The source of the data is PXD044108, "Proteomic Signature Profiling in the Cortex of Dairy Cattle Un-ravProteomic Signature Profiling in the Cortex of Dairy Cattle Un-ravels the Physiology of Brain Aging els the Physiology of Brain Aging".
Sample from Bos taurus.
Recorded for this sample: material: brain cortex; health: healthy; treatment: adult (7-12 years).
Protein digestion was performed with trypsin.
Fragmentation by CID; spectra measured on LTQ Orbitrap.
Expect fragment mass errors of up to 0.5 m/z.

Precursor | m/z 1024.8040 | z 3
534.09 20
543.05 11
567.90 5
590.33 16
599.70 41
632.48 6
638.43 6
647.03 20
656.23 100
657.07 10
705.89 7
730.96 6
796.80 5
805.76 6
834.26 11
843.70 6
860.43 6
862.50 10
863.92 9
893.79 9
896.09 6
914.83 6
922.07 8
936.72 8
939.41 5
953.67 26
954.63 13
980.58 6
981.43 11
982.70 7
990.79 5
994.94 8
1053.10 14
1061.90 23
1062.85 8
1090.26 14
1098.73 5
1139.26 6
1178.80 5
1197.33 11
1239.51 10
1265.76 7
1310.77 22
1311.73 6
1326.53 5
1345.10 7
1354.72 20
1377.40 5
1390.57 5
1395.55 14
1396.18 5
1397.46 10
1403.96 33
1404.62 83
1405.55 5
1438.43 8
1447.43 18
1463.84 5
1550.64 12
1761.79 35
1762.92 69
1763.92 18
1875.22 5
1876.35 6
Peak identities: 1463.84 y16 | 1550.64 y17 +S | 1762.92 y19 +PN(deam) | 543.05 b10++ | 599.70 b11++ +I | 1310.77 b12 +I | 805.76 b15++ +PN(deam)S | 834.26 b16++ +G | 862.50 b17++ +G | 939.41 b19++ +PG | 1061.90 b22++ +SSA | 1139.26 b24++ +GP | 1239.51 b26++ +NS | 1354.72 b28++ +TE | 1404.62 b29++ +V | 936.72 b29+++ | 647.03 b12-H2O++ | 1053.10 b22-H2O++ | 1311.73 b12 isotope | 1763.92 y19 isotope
Matches:
* SHTSEGTRLDIIPN(deam)SGGPGSSAGPNSTEVSC(cam)	toss-up, 55%